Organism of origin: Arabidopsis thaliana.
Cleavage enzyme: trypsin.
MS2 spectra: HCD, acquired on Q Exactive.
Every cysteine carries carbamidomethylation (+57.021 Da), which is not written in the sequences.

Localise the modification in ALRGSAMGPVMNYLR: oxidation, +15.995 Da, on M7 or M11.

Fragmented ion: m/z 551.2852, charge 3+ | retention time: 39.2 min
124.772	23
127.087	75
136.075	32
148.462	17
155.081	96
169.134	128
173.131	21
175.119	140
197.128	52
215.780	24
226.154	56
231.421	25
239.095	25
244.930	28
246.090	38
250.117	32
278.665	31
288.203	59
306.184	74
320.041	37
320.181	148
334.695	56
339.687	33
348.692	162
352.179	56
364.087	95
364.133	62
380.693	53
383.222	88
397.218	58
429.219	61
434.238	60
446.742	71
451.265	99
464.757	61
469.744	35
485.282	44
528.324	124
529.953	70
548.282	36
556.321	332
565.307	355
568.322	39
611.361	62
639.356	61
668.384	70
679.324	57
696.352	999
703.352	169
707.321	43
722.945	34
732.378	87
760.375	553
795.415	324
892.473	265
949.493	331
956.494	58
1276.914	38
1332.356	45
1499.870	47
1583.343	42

The modified residue is M7: ALRGSAM[Oxidation]GPVMNYLR. On the basis of y5 at 696.352, b8 at 760.375 and y8 at 949.493, the site that fits is M7, not M11.

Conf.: 0.99
Marked peaks: 127.087 [int(GP-CO)]; 136.075 [imm. Y]; 155.081 [int(GP)]; 169.134 [int(PV-CO)]; 175.119 [y1]; 197.128 [int(PV)]; 246.090 [int(MN)]; 278.665 [b6 2+]; 288.203 [y2]; 352.179 [b7 2+]; 380.693 [b8 2+]; 429.219 [b9 2+]; 434.238 [y3-NH3]; 446.742 [y7 2+]; 451.265 [y3]; 469.744 [b10-H2O 2+]; 485.282 [b5]; 528.324 [a6]; 529.953 [p-CH4SO 3+]; 548.282 [y4-NH3]; 556.321 [b6]; 565.307 [y4]; 639.356 [b7-CH4SO]; 679.324 [y5-NH3]; 696.352 [y5]; 703.352 [b7]; 732.378 [a8]; 760.375 [b8]; 795.415 [y6]; 892.473 [y7]; 949.493 [y8]; 956.494 [b10]